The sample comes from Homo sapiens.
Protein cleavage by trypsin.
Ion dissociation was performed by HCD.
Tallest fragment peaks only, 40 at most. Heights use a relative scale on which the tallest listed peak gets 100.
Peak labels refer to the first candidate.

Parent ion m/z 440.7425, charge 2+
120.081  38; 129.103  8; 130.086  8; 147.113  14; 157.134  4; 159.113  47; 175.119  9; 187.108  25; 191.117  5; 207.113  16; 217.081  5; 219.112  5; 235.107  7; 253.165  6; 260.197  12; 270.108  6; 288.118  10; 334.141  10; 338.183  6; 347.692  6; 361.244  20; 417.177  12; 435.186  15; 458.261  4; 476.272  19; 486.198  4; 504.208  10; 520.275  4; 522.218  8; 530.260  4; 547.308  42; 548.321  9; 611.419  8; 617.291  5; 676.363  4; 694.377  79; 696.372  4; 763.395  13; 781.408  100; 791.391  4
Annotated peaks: 147.113 [y1 +K]; 260.197 [y2 +I]; 361.244 [y3 +T]; 476.272 [y4 +D]; 547.308 [y5 +A]; 694.377 [y6 +F]; 347.692 [y6++]; 781.408 [y7 +S]; 187.108 [b2 +VS]; 129.103 [y1-H2O]; 130.086 [y1-NH3]; 458.261 [y4-H2O]; 676.363 [y6-H2O]; 763.395 [y7-H2O]; 159.113 [a2]; 191.117 [int FA-CO]; 207.113 [int SF-CO]; 217.081 [int DT]; 219.112 [int FA]; 235.107 [int SF]; 270.108 [int ADT-H2O]; 288.118 [int ADT]; 334.141 [int FAD]; 435.186 [int FADT]; 120.081 [imm(F)]
Call: VSFADTIK
P(correct): 0.99
Modified residues: none
Molecular formula: C40H65N9O13
Precursor error: +0.3 ppm
Species: Homo sapiens
Stretches of unproven order: none